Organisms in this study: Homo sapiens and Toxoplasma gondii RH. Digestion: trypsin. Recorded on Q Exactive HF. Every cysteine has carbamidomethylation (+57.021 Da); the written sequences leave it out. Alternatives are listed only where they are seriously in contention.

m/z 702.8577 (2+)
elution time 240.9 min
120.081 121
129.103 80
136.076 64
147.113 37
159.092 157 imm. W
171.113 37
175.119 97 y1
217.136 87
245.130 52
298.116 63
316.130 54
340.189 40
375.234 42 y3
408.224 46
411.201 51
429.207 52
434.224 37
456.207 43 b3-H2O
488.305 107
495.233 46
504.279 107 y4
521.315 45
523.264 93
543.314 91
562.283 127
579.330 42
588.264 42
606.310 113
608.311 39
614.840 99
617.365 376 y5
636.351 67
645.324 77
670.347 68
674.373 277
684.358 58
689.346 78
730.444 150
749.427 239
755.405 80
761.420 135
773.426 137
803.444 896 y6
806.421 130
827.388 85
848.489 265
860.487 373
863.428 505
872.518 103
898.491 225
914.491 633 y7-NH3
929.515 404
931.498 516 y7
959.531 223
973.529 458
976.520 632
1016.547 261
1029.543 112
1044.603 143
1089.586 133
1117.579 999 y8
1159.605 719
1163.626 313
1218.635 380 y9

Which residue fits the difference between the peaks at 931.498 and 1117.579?
The gap equals 186.081 and corresponds to tryptophan (W), which has a residue mass of 186.079.

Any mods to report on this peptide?
Nope.

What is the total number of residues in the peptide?
It has 10 residues.

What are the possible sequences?
WTWQWIETVR
Confidence: high

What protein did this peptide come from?
ARF1-directed GTPase-activating protein,putative (BN1205_093350, A0A125YJF6, Toxoplasma gondii), residues 97 to 106.

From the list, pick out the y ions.
y1, y3, y4, y5, y6, y7, y8 and y9.

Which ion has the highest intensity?
The peak at m/z 1117.579 comes from y8, that is, the last 8 residues (WQWIETVR), charge 1+.